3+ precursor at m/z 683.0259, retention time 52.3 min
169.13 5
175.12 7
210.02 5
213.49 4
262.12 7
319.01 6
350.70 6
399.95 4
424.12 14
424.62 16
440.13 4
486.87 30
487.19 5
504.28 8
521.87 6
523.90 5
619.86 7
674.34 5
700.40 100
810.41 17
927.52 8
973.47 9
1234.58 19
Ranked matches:
* KPNTSPQGYFNIPVTIDR: strong
Molecular formula: C92H143N25O28 | Precursor error: +1.2 ppm | Bond coverage: 7 of 17 | From protein: Membrane-anchored lipid-binding protein YSP2 (YSP2, Q06681) | Protein's organism: Saccharomyces cerevisiae | Order not shown by the fragments: K1-G8, P13-V14, T15-D17
Ion assignments: y1 at 175.12, y4 at 504.28, y6 at 700.40, y6++ at 350.70, y8 at 927.52, b8 at 810.41, b9 at 973.47, b11 at 1234.58, b12++ at 674.34, int. FN at 262.12

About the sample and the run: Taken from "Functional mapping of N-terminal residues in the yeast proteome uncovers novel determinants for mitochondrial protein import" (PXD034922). Species of origin: Saccharomyces cerevisiae. Conditions of this sample: strain: BY4741; material: cells; genotype: MAK3-protein A tagged; treatment: bait Mak3p (NatC); extract: IgG affinity purification of translating ribosomes (sel-TRAP). The protease used was trypsin. Instrument: Q Exactive, HCD.